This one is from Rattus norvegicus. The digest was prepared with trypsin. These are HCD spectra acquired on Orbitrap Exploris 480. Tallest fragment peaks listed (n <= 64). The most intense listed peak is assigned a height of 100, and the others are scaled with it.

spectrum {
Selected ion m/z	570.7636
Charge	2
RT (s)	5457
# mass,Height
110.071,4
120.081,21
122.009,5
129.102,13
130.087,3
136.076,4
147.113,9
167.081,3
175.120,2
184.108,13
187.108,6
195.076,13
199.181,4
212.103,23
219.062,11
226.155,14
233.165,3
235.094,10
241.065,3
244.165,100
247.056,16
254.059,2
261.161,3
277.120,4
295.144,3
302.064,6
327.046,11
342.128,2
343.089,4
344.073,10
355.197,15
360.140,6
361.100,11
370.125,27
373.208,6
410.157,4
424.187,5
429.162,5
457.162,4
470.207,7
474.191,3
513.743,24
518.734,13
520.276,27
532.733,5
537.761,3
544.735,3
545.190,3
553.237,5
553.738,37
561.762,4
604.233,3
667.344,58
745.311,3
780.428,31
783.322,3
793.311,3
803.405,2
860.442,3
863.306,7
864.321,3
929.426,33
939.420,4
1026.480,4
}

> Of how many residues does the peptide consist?
Number of residues: 9.

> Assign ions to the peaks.
y1 +K 147.113
y2 +P 244.165
y3 +E 373.208
y4 +F 520.276
y5 +F 667.344
y6 +I 780.428
y7 +C[Methylthio] 929.426
y8 +P 1026.480
y8^2+ 513.743
b2 +NP 212.103
b3 +C[Methylthio] 361.100
y1-H2O 129.102
y1-NH3 130.087
y2-H2O 226.155
y3-H2O 355.197
b2-NH3 195.076
b3-H2O 343.089
b3-NH3 344.073
b4-NH3 457.162
a2 184.108
parent-H2O^2+ 561.762
int(PC[Methylthio]-CO) 219.062
int(IF-CO) 233.165
int(PC[Methylthio]) 247.056
int(IF) 261.161
int(FE) 277.120
int(FF) 295.144
int(PC[Methylthio]I) 360.140
int(C[Methylthio]IF) 410.157
int(FFE) 424.187
int(PC[Methylthio]IFFE) 783.322
imm. F 120.081

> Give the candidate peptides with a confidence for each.
NPC[Methylthio]IFFEPK, 0.99

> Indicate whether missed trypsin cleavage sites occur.
Zero missed sites.

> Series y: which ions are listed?
y1, y2, y3, y4, y5, y6, y7 and y8.

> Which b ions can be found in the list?
b2 and b3.